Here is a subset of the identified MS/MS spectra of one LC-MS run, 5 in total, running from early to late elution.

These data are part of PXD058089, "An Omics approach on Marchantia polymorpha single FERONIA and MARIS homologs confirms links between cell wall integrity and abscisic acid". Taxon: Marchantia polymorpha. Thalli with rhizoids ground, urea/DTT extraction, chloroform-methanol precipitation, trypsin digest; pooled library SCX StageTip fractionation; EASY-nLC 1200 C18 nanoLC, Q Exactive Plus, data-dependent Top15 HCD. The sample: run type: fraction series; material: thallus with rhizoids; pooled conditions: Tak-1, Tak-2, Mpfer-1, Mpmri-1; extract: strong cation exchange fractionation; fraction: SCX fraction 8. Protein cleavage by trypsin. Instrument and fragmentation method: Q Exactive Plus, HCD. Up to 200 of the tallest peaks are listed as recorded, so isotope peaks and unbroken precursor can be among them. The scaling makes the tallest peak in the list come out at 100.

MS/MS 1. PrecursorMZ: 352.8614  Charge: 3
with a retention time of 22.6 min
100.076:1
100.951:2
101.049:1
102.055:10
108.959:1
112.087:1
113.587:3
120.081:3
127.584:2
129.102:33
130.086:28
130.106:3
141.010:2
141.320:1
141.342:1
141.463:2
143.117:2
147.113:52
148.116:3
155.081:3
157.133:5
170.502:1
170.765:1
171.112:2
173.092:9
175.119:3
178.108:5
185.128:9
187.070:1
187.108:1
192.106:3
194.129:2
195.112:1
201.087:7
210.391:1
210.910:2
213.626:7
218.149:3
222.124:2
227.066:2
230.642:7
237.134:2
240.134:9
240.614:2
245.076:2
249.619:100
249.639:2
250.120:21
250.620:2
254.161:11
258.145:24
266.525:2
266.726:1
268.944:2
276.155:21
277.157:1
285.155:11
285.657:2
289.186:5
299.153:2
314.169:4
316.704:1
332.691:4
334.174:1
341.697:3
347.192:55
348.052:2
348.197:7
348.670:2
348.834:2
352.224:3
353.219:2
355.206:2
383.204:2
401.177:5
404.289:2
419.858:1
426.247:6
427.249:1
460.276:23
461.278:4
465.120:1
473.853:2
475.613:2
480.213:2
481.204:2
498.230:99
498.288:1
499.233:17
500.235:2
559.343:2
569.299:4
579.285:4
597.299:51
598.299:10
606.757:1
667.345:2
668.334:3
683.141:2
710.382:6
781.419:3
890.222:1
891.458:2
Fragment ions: 147.113: y1 | 276.155: y2 | 347.192: y3 | 460.276: y4 | 230.642: y4++ | 559.343: y5 | 254.161: b2 | 127.584: b2++ | 383.204: b3 | 192.106: b3++ | 498.230: b4 | 249.619: b4++ | 597.299: b5 | 299.153: b5++ | 710.382: b6 | 781.419: b7 | 129.102: y1-H2O | 130.086: y1-NH3 | 258.145: y2-H2O | 237.134: b2-NH3 | 481.204: b4-NH3 | 240.614: b4-H2O++ | 579.285: b5-H2O | 355.206: a3 | 569.299: a5 | 157.133: int(LA-CO) | 173.092: int(AE-CO) | 185.128: int(LA) | 201.087: int(AE) | 227.066: int(ED-H2O) | 245.076: int(ED) | 314.169: int(LAE) | 401.177: int(RED) | 102.055: immonium E | 112.087: immonium R-NH3 | 130.106: y1-H2O iso1 | 148.116: y1 iso1 | 250.120: b4++ iso1 | 250.620: b4++ iso2 | 277.157: y2 iso1 | 348.197: y3 iso1 | 461.278: y4 iso1 | 499.233: b4 iso1 | 500.235: b4 iso2 | 598.299: b5 iso1
Best candidate: PREDVLAEK
Estimated confidence: highly likely

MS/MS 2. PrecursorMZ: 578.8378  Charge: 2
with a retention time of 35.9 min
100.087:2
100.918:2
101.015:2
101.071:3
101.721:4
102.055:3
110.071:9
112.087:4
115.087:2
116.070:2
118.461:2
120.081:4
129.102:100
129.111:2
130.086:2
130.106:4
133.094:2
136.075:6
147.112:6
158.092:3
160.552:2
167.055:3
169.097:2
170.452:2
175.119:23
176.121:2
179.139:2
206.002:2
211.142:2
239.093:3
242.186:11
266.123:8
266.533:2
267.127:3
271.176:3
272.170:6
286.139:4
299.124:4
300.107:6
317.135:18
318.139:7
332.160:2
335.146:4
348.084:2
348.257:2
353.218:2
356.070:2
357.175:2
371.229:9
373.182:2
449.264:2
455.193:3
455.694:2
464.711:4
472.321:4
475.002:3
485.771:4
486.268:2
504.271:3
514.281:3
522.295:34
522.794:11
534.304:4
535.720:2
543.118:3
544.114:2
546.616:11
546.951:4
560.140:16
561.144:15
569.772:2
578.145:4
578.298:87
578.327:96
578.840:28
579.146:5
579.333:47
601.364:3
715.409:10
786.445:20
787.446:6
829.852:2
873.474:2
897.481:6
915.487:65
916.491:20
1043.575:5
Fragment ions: 175.119: y1 | 472.321: y4 | 601.364: y5 | 715.409: y6 | 786.445: y7 | 915.487: y8 | 1043.575: y9 | 522.295: y9++ | 242.186: b2 | 371.229: b3 | 158.092: y1-NH3 | 271.176: y2-NH3 | 897.481: y8-H2O | 353.218: b3-H2O | 578.840: precursor++ | 102.055: immonium E | 112.087: immonium R-NH3 | 176.121: y1 iso1 | 522.794: y9++ iso1 | 787.446: y7 iso1 | 916.491: y8 iso1
Best candidate: IKEANEALLR
Estimated confidence: almost certain
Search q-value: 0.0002

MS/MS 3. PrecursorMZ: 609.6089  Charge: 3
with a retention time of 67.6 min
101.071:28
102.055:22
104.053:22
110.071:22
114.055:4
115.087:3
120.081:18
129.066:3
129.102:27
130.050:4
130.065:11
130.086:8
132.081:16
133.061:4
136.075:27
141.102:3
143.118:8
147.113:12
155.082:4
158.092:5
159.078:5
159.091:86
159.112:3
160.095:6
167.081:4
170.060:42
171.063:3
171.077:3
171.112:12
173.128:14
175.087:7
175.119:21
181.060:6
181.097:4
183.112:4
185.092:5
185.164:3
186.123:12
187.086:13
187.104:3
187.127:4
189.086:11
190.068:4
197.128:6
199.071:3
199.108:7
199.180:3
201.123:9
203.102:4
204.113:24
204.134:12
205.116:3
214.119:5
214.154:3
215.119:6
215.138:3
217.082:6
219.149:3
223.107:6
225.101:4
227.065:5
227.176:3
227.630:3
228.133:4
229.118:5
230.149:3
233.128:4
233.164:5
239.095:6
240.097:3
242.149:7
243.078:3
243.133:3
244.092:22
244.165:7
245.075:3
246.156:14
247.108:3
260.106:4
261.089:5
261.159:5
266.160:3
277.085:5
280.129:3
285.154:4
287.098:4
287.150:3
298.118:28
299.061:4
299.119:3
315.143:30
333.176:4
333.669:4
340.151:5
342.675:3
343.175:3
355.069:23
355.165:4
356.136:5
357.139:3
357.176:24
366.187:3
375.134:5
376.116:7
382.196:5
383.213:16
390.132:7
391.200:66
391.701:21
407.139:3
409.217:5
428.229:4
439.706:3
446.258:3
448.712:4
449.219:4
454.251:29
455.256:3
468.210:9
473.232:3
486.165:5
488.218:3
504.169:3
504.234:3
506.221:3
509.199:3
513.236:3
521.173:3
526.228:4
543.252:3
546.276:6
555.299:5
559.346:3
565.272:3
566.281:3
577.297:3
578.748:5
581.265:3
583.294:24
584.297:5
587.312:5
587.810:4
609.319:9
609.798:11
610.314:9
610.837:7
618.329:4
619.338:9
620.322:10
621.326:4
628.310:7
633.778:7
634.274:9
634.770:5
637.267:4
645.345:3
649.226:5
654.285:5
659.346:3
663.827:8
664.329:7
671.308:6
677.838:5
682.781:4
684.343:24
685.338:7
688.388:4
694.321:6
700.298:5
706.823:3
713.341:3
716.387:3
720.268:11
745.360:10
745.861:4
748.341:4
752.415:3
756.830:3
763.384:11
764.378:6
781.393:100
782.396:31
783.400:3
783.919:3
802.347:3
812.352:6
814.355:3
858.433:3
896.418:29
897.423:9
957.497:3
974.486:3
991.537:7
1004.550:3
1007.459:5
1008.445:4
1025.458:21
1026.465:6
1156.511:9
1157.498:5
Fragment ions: 175.119: y1 | 246.156: y2 | 383.213: y3 | 454.251: y4 | 227.630: y4++ | 583.294: y5 | 684.343: y6 | 342.675: y6++ | 781.393: y7 | 391.200: y7++ | 896.418: y8 | 448.712: y8++ | 1025.458: y9 | 513.236: y9++ | 1156.511: y10 | 578.748: y10++ | 700.298: y12++ | 756.830: y13++ | 315.143: b2 | 428.229: b3 | 543.252: b4 | 671.308: b5 | 802.347: b6 | 158.092: y1-NH3 | 366.187: y3-NH3 | 333.669: y6-H2O++ | 763.384: y7-H2O | 382.196: y7-H2O++ | 439.706: y8-H2O++ | 1007.459: y9-H2O | 1008.445: y9-NH3 | 504.234: y9-H2O++ | 633.778: y11-H2O++ | 634.274: y11-NH3++ | 812.352: y14-NH3++ | 298.118: b2-NH3 | 526.228: b4-NH3 | 654.285: b5-NH3 | 287.150: a2 | 171.112: int(PT-CO) | 181.097: int(PT-H2O) | 199.108: int(PT) | 201.123: int(LD-CO) | 214.154: int(QL-CO) | 217.082: int(ED-CO) | 227.065: int(ED-H2O) | 229.118: int(LD) | 242.149: int(QL) | 243.078: int(ME-H2O) | 244.092: int(DQ) | 245.075: int(ED) | 260.106: int(QM) | 261.089: int(ME) | 357.176: int(QLD) | 375.134: int(DQM) | 376.116: int(MED) | 488.218: int(LDQM) | 101.071: immonium Q | 102.055: immonium E | 104.053: immonium M | 110.071: immonium H | 159.091: immonium W | 160.095: immonium W iso1 | 299.119: b2-NH3 iso1 | 343.175: y6++ iso1 | 391.701: y7++ iso1 | 455.256: y4 iso1 | 584.297: y5 iso1 | 634.770: y11-NH3++ iso1 | 782.396: y7 iso1 | 783.400: y7 iso2 | 897.423: y8 iso1 | 1026.465: y9 iso1
Best candidate: WQLDQMEDPTEAHAR
Estimated confidence: almost certain
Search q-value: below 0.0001

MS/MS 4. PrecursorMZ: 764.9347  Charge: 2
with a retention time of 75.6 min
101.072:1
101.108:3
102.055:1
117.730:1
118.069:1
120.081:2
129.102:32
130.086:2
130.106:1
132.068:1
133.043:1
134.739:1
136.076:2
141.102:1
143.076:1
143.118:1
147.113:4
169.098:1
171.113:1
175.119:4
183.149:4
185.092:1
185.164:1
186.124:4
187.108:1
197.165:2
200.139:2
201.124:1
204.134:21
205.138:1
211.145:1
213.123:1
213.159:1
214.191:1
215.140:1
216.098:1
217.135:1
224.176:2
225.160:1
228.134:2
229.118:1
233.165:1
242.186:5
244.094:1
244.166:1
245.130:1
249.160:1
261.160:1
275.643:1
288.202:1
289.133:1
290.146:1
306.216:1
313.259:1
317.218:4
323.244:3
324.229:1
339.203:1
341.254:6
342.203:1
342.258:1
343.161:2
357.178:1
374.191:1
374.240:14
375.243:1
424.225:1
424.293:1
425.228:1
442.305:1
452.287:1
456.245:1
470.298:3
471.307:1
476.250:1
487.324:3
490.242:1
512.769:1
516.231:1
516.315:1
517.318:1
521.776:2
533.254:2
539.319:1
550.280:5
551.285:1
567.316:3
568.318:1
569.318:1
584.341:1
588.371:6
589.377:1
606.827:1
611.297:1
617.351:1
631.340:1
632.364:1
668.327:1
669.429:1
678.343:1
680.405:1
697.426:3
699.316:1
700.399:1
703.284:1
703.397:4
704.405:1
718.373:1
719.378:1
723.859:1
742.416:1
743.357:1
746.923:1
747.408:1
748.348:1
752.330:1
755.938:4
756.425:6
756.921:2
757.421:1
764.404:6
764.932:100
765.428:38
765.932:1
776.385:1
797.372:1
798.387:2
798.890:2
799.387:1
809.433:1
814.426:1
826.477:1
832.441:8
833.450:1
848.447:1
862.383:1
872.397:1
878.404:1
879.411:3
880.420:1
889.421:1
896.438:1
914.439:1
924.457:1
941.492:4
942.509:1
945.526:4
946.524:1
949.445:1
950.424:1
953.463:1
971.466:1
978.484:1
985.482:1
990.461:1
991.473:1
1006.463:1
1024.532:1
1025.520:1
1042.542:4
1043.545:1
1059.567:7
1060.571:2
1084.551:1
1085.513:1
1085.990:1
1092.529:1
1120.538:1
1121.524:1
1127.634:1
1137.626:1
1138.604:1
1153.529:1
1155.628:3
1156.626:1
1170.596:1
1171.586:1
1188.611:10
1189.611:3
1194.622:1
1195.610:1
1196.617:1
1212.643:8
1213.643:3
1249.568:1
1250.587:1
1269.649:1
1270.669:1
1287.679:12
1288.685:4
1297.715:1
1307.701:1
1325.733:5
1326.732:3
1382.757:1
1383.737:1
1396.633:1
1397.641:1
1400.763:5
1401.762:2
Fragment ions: 147.113: y1 | 204.134: y2 | 317.218: y3 | 374.240: y4 | 487.324: y5 | 588.371: y6 | 703.397: y7 | 832.441: y8 | 945.526: y9 | 1059.567: y10 | 1188.611: y11 | 1287.679: y12 | 1400.763: y13 | 242.186: b2 | 341.254: b3 | 470.298: b4 | 584.341: b5 | 697.426: b6 | 941.492: b8 | 1042.542: b9 | 521.776: b9++ | 1155.628: b10 | 1212.643: b11 | 606.827: b11++ | 1325.733: b12 | 1382.757: b13 | 129.102: y1-H2O | 130.086: y1-NH3 | 186.124: y2-H2O | 187.108: y2-NH3 | 814.426: y8-H2O | 1170.596: y11-H2O | 1383.737: y13-NH3 | 224.176: b2-H2O | 225.160: b2-NH3 | 323.244: b3-H2O | 324.229: b3-NH3 | 452.287: b4-H2O | 567.316: b5-NH3 | 809.433: b7-NH3 | 1024.532: b9-H2O | 1025.520: b9-NH3 | 512.769: b9-H2O++ | 1138.604: b10-NH3 | 1195.610: b11-NH3 | 101.108: a1 | 214.191: a2 | 313.259: a3 | 442.305: a4 | 669.429: a6 | 1127.634: a10 | 756.425: precursor-NH3++ | 764.932: precursor++ | 143.118: int(IG-CO) | 171.113: int(IG) | 185.164: int(LV-CO) | 200.139: int(NI-CO) | 201.124: int(VE-CO) | 213.159: int(LV) | 215.140: int(TI) | 216.098: int(EN-CO) | 228.134: int(NI) | 229.118: int(VE) | 244.094: int(EN) | 342.203: int(LVE) | 343.161: int(VEN) | 357.178: int(ENI) | 456.245: int(LVEN) | 102.055: immonium E | 130.106: y1-H2O iso1 | 205.138: y2 iso1 | 342.258: b3 iso1 | 375.243: y4 iso1 | 568.318: b5-NH3 iso1 | 589.377: y6 iso1 | 704.405: y7 iso1 | 756.921: precursor-NH3++ iso1 | 757.421: precursor-NH3++ iso2 | 765.428: precursor++ iso1 | 765.932: precursor++ iso2 | 833.450: y8 iso1 | 946.524: y9 iso1 | 1043.545: b9 iso1 | 1060.571: y10 iso1 | 1156.626: b10 iso1 | 1189.611: y11 iso1 | 1196.617: b11-NH3 iso1 | 1213.643: b11 iso1 | 1288.685: y12 iso1 | 1326.732: b12 iso1 | 1401.762: y13 iso1
Best candidate: KLVENIEDTIGIGK
Estimated confidence: almost certain
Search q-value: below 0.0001

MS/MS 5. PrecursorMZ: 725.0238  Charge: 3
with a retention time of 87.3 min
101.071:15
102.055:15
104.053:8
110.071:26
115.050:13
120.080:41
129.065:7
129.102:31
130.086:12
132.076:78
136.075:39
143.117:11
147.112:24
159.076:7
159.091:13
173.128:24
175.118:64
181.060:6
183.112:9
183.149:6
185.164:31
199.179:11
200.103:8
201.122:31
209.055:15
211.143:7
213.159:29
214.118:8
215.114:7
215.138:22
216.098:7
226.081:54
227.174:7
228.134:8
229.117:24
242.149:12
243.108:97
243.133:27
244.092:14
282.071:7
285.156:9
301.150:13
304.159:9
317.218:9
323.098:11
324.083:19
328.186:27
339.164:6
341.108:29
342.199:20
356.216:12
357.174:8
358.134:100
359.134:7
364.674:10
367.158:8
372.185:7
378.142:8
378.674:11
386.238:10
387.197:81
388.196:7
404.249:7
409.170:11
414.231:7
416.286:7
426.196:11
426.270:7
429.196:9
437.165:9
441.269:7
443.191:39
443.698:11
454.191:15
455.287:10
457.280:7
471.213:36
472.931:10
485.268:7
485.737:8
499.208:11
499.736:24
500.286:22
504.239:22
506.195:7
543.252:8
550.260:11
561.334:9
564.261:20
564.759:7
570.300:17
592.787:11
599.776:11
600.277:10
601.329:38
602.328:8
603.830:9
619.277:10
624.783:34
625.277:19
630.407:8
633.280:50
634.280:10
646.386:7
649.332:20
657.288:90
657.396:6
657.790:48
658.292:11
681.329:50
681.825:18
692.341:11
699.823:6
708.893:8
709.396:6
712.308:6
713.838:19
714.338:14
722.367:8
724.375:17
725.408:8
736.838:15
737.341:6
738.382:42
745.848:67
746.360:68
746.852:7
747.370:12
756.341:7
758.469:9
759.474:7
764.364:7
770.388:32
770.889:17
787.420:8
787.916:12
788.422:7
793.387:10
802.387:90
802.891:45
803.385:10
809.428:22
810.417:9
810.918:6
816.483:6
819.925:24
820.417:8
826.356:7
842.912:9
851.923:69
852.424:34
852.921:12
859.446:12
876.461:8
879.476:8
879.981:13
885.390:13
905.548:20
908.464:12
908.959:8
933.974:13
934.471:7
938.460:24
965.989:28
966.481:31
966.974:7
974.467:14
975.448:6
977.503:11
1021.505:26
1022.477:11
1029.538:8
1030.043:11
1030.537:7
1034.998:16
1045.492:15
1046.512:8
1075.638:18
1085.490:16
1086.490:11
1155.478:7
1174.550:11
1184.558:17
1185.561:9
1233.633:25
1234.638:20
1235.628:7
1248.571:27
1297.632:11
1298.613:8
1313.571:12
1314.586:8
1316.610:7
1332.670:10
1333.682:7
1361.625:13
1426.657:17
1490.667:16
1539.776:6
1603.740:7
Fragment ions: 175.118: y1 | 387.197: y3 | 500.286: y4 | 601.329: y5 | 738.382: y6 | 809.428: y7 | 938.460: y8 | 1085.490: y9 | 543.252: y9++ | 1248.571: y10 | 624.783: y10++ | 1361.625: y11 | 681.329: y11++ | 1490.667: y12 | 745.848: y12++ | 1603.740: y13 | 802.387: y13++ | 851.923: y14++ | 908.464: y15++ | 965.989: y16++ | 243.108: b2 | 358.134: b3 | 471.213: b4 | 1184.558: y10-CH4SO | 592.787: y10-CH4SO++ | 649.332: y11-CH4SO++ | 736.838: y12-H2O++ | 1539.776: y13-CH4SO | 770.388: y13-CH4SO++ | 793.387: y13-H2O++ | 819.925: y14-CH4SO++ | 842.912: y14-H2O++ | 876.461: y15-CH4SO++ | 933.974: y16-CH4SO++ | 1021.505: y17-NH3++ | 226.081: b2-NH3 | 341.108: b3-NH3 | 454.191: b4-NH3 | 215.114: a2 | 183.149: int(LP-CO) | 185.164: int(IV-CO) | 201.122: int(DI-CO) | 211.143: int(LP) | 213.159: int(IV) | 215.138: int(TL) | 216.098: int(QD-CO) | 229.117: int(DI) | 243.133: int(IE) | 244.092: int(QD) | 328.186: int(DIV) | 342.199: int(VIE) | 356.216: int(IEL) | 357.174: int(QDI) | 441.269: int(DIVI) | 455.287: int(IVIE) | 101.071: immonium Q | 102.055: immonium E | 104.053: immonium M | 110.071: immonium H | 136.075: immonium Y | 359.134: b3 iso1 | 388.196: y3 iso1 | 602.328: y5 iso1 | 681.825: y11++ iso1 | 737.341: y12-H2O++ iso1 | 770.889: y13-CH4SO++ iso1 | 802.891: y13++ iso1 | 852.424: y14++ iso1 | 852.921: y14++ iso2 | 908.959: y15++ iso1 | 934.471: y16-CH4SO++ iso1 | 1086.490: y9 iso1 | 1185.561: y10-CH4SO iso1
Best candidate: NQDIVIELYM(ox)EAHTLPDR
Estimated confidence: almost certain
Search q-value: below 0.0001